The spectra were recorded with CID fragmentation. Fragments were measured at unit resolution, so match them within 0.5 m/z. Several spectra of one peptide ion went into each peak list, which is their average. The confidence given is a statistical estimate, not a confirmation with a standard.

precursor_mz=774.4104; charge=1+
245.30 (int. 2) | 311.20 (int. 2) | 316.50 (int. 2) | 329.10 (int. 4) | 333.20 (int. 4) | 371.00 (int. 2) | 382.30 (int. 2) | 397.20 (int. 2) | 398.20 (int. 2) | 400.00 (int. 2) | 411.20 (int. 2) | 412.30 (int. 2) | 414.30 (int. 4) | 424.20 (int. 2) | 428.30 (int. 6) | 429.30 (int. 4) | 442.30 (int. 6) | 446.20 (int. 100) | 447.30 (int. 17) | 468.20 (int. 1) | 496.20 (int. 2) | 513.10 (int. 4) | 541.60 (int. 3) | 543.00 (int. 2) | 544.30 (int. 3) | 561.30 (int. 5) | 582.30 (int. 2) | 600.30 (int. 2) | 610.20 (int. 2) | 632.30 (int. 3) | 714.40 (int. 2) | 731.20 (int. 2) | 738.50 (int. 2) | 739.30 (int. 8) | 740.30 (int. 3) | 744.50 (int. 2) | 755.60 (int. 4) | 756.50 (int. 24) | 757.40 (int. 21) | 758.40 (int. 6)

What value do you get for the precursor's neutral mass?
A neutral mass of 773.403 Da follows from (m/z − 1.00728) × 1.

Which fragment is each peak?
{"y4": 446.20, "y5 +D": 561.30, "precursor-H2O": 756.50, "y4 iso1": 447.30}

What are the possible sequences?
- AAADIASR, probability 99%

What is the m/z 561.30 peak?
The identity of the m/z 561.30 peak is y5: the last 5 residues (DIASR), charge 1+.

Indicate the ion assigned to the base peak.
Peak m/z 446.20 -> y4: the last 4 residues (IASR), charge 1+.

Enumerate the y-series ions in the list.
y4 and y5.